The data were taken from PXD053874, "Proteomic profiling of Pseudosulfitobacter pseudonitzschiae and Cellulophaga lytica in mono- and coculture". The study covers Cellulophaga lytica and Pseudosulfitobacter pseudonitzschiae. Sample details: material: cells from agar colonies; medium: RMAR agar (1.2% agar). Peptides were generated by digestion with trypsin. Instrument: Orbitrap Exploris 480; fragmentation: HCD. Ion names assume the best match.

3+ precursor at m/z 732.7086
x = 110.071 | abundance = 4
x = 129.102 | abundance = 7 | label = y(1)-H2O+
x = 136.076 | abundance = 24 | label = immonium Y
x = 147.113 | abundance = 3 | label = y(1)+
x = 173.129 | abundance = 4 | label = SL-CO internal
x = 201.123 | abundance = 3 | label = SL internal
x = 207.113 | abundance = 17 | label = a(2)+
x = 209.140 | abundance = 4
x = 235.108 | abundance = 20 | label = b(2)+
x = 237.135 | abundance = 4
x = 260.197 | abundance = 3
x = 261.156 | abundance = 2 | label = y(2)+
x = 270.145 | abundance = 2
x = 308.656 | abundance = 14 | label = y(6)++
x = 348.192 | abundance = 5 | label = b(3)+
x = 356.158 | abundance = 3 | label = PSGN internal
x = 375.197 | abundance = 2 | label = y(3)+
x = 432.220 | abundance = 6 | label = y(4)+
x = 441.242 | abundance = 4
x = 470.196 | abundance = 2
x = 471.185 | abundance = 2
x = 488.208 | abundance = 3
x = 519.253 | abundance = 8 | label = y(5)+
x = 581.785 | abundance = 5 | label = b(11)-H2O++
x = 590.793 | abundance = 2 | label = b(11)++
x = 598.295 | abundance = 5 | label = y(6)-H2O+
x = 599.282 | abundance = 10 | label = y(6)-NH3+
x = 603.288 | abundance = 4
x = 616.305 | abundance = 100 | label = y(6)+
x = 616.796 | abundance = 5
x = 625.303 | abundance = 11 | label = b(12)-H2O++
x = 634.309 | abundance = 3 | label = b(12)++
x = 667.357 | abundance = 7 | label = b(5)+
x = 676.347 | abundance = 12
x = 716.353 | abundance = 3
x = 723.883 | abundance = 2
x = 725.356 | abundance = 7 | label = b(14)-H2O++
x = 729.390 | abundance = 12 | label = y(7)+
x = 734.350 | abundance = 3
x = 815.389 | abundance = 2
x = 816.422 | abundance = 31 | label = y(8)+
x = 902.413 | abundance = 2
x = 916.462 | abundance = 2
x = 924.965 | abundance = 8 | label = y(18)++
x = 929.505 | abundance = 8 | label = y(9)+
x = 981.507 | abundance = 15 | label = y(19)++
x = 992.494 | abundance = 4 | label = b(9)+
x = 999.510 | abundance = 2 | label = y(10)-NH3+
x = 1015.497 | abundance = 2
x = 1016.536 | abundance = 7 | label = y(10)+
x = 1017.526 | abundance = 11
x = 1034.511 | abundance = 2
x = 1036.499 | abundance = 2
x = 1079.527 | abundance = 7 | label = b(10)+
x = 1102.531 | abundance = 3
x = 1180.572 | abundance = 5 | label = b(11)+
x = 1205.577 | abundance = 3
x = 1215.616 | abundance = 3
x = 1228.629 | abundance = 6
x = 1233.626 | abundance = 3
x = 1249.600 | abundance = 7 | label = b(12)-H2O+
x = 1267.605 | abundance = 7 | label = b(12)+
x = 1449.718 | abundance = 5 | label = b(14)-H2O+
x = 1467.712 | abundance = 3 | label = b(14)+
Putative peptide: YAIYRPNGGSTSLSLPSGNNK 99%
Elemental formula: C95H150N28O32 | Theoretical neutral mass: 2195.0971 Da | Backbone bonds with an ion: 15 of 20 | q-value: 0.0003 | Taxon: Cellulophaga lytica | Neutral mass: 2195.104 Da | Specificity: one end was not made by the enzyme | Order not shown by the fragments: Y1-A2, Y4-R5, P6-G9